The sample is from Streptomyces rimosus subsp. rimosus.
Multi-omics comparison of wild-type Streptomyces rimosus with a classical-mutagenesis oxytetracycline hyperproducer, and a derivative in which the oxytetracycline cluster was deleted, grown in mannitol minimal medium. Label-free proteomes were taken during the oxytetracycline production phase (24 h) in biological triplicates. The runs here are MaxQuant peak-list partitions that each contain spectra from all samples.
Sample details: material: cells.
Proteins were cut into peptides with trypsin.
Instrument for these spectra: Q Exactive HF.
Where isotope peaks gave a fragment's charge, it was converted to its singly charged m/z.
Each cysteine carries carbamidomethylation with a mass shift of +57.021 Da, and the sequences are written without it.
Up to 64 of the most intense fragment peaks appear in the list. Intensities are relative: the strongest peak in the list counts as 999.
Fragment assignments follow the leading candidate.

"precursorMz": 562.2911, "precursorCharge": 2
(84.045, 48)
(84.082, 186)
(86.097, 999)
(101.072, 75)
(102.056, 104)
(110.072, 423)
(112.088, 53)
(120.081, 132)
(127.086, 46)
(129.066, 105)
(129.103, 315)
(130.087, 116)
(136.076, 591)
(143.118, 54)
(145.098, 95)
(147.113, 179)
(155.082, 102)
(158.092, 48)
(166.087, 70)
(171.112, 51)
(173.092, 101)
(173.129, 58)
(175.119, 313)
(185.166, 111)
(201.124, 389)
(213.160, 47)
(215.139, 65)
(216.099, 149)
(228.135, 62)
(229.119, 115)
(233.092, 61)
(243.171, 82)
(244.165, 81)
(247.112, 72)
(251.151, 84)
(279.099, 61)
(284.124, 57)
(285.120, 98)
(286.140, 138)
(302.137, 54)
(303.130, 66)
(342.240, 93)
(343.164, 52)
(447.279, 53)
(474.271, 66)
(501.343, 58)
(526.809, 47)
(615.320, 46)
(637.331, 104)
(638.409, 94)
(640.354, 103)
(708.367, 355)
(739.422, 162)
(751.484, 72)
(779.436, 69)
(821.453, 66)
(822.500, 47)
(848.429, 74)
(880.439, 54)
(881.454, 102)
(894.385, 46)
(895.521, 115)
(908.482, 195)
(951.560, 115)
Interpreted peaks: 175.119 [y1 +R]; 474.271 [y4 +GLE]; 637.331 [y5 +Y]; 708.367 [y6 +A]; 821.453 [y7 +I]; 908.482 [y8 +S]; 216.099 [b2 +TN]; 303.130 [b3 +S]; 158.092 [y1-NH3]; 285.120 [b3-H2O]; 84.045 [imm E-H2O]; 86.097 [imm L/I]; 102.056 [imm E]; 112.088 [imm R-NH3]; 136.076 [imm Y]
Match: TNSIAYGLER (prob. 0.99)
Mods: none
Elemental formula: C48H78N14O17
Monoisotopic mass: 1122.5669 Da
Matched intensity: 39%
Organism: Streptomyces rimosus
Residues the ladder does not order: T1-N2, G7-E9